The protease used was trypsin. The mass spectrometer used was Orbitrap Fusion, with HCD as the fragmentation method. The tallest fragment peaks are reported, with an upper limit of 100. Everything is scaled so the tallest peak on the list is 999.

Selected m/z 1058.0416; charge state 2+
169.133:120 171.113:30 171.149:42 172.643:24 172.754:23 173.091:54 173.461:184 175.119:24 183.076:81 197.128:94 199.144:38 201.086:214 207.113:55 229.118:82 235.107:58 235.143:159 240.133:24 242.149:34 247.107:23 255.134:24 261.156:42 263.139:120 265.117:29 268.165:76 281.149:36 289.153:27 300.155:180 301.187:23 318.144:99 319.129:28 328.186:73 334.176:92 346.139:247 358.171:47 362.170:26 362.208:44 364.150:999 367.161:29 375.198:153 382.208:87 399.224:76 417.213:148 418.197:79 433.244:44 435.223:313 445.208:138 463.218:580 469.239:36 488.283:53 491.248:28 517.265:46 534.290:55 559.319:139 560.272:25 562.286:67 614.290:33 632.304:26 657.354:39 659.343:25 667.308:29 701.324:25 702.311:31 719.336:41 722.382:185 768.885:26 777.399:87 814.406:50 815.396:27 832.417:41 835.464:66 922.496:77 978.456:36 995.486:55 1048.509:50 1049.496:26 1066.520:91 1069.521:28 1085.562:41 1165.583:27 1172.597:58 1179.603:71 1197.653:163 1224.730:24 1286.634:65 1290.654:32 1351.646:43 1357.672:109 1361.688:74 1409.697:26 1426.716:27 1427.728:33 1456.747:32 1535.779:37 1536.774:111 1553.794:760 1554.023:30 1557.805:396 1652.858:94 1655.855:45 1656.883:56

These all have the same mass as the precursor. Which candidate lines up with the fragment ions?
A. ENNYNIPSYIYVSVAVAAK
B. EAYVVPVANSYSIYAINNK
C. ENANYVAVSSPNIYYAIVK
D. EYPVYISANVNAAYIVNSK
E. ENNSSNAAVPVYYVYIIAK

Option B: EAYVVPVANSYSIYAINNK. For the b and y ions, the match counts are 0 for A, 20 for B, 0 for C, 0 for D and 0 for E.

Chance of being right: 99%
Marked peaks: 169.133 (VP-CO internal) | 171.113 (VA internal) | 171.149 (VV-CO internal) | 173.091 (a2) | 183.076 (b2-H2O) | 197.128 (VP internal) | 199.144 (VV internal) | 201.086 (b2) | 207.113 (AY-CO internal) | 235.107 (AY internal) | 235.143 (YV-CO internal) | 261.156 (y2) | 263.139 (YV internal) | 268.165 (PVA internal) | 334.176 (AYV internal) | 346.139 (b3-H2O) | 358.171 (y3-NH3) | 362.208 (YVV internal) | 364.150 (b3) | 375.198 (y3) | 382.208 (PVAN internal) | 433.244 (AYVV internal) | 435.223 (a4) | 445.208 (b4-H2O) | 463.218 (b4) | 469.239 (PVANS internal) | 488.283 (y4) | 534.290 (a5) | 559.319 (y5) | 562.286 (b5) | 632.304 (PVANSY internal) | 659.343 (b6) | 722.382 (y6) | 768.885 (y14-NH3^2+) | 777.399 (y14^2+) | 835.464 (y7) | 922.496 (y8) | 1085.562 (y9) | 1172.597 (y10) | 1286.634 (y11) | 1357.672 (y12) | 1456.747 (y13) | 1535.779 (y14-H2O) | 1536.774 (y14-NH3) | 1553.794 (y14) | 1652.858 (y15)